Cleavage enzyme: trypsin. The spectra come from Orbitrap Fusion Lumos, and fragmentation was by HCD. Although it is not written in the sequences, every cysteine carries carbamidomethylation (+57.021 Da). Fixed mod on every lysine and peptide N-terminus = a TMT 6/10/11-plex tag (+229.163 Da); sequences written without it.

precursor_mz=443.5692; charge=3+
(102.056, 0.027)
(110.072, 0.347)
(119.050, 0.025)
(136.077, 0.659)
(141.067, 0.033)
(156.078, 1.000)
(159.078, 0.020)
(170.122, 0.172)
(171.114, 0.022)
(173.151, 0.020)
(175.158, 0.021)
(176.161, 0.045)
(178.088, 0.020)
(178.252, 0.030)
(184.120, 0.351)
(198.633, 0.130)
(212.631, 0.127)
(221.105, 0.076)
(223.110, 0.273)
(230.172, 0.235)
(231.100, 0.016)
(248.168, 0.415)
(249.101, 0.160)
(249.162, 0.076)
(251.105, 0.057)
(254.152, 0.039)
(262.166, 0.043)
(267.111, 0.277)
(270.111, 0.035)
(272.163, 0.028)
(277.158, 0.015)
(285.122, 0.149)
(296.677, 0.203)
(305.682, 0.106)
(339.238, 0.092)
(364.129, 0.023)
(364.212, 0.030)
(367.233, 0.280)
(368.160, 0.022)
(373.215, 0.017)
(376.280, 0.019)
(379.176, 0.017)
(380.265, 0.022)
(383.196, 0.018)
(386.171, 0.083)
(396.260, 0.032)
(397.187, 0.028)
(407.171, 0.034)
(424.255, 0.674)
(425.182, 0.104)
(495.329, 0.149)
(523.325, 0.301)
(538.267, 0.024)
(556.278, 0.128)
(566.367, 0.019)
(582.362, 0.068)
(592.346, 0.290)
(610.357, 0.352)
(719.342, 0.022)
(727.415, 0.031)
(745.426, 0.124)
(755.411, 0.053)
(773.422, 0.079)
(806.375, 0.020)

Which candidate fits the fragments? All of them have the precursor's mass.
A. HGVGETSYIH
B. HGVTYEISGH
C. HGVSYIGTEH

The answer is C. Matched b and y ions by option: 8 for A, 8 for B and 15 for C.

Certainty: 0.99
Peak identities: [(102.056, "immonium E"), (110.072, "immonium H"), (136.077, "immonium Y"), (141.067, "internal-GT-H2O"), (156.078, "y1"), (159.078, "internal-GT"), (171.114, "internal-IG"), (184.120, "b1^2"), (212.631, "b2^2"), (223.110, "internal-SY-CO"), (230.172, "cleaved tag"), (231.100, "internal-TE"), (249.162, "internal-YI-CO"), (251.105, "internal-SY"), (254.152, "internal-IGT-H2O"), (262.166, "b3^2"), (267.111, "y2-H2O"), (272.163, "internal-IGT"), (277.158, "internal-YI"), (285.122, "y2"), (296.677, "b4-H2O^2"), (305.682, "b4^2"), (339.238, "a1"), (367.233, "b1"), (368.160, "y3-H2O"), (386.171, "y3"), (396.260, "a2"), (424.255, "b2"), (425.182, "y4-H2O"), (495.329, "a3"), (523.325, "b3"), (538.267, "y5-H2O"), (556.278, "y5"), (582.362, "a4"), (592.346, "b4-H2O"), (610.357, "b4"), (719.342, "y6"), (745.426, "a5"), (755.411, "b5-H2O"), (773.422, "b5"), (806.375, "y7")]